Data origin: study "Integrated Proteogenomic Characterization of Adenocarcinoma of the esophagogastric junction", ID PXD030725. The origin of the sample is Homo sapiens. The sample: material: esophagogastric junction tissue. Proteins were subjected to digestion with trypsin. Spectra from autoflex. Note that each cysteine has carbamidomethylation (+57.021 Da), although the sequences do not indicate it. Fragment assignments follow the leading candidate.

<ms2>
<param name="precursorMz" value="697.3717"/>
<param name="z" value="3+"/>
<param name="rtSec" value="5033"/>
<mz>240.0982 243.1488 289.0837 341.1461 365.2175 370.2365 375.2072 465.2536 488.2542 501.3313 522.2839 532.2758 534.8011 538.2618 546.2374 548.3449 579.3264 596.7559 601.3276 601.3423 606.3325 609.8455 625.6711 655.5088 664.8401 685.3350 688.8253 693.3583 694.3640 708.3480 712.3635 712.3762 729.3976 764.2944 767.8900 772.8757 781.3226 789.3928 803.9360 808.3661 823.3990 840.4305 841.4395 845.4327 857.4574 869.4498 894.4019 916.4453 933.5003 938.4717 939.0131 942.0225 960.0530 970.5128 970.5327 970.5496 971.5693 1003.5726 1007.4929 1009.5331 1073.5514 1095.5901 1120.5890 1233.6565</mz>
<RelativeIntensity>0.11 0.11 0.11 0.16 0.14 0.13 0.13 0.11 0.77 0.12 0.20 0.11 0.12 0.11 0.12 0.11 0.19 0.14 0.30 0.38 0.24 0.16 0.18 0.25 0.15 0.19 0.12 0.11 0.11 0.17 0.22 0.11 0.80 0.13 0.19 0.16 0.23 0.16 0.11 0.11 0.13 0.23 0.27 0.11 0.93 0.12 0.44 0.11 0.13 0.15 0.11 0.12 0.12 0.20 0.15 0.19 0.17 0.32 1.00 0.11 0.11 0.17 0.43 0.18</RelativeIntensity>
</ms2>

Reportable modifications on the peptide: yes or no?
Yes, it has acetylation on the N-terminus.

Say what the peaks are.
289.0837: b2
488.2542: y4
601.3423: y5
712.3762: y6-NH3
729.3976: y6
764.2944: b7-NH3
781.3226: b7
840.4305: y7-NH3
857.4574: y7
894.4019: b8
970.5496: y8
1007.4929: b9
1120.5890: b10
1233.6565: b11

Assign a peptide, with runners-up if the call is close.
#1 (ac)-MDLANHGLILLQQLNAQR, 0.99

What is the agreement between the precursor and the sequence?
Error -8.1 ppm vs. calculated m/z 697.3774.

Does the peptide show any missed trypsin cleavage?
No site was missed.